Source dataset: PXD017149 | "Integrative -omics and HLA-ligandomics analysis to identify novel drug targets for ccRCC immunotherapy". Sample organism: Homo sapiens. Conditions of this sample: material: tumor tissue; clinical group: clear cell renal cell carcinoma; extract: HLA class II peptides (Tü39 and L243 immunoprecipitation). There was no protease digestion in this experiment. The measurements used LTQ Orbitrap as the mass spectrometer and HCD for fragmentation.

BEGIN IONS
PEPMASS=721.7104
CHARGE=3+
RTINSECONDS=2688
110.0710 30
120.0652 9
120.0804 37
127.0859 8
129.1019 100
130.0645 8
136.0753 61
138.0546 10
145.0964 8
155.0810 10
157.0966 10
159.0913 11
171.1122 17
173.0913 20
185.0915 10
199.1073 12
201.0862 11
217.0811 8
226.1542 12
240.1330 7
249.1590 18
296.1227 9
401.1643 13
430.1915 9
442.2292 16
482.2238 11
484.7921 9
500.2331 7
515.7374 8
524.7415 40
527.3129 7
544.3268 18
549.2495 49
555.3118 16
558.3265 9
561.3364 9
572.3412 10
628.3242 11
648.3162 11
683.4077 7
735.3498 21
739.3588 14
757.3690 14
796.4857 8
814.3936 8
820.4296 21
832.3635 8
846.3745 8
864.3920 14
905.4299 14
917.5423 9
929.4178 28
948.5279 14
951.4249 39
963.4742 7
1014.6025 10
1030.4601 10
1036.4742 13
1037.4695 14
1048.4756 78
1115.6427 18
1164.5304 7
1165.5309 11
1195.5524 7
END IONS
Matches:
* TPKDIKLTAFPSESVKEGDT (99%)
Mods: none; Monoisotopic mass: 2162.1107 Da; Precursor mass error: -0.6 ppm; Matched intensity: 52%; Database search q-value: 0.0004; From protein: Vascular cell adhesion protein 1 (VCAM1, P19320); Protein's organism: Homo sapiens; Neutral mass: 2162.109 Da
Identified fragments: 120.0652 (y1) | 120.0804 (F immonium) | 145.0964 (internal TA-28) | 155.0810 (internal TA-18) | 157.0966 (internal PS-28) | 171.1122 (a2) | 173.0913 (internal TA) | 185.0915 (internal PS) | 199.1073 (b2) | 217.0811 (y2-18) | 226.1542 (internal PK) | 401.1643 (internal PSES) | 430.1915 (internal KEGD) | 442.2292 (b4) | 484.7921 (b9^2) | 500.2331 (internal PSESV) | 515.7374 (y10-18^2) | 524.7415 (y10^2) | 549.2495 (y5) | 555.3118 (b5) | 558.3265 (b10^2) | 628.3242 (internal PSESVK) | 648.3162 (y6) | 683.4077 (b6) | 735.3498 (y7) | 796.4857 (b7) | 846.3745 (y8-18) | 864.3920 (y8) | 951.4249 (y9) | 1030.4601 (y10-18) | 1048.4756 (y10) | 1115.6427 (b10) | 1195.5524 (y11)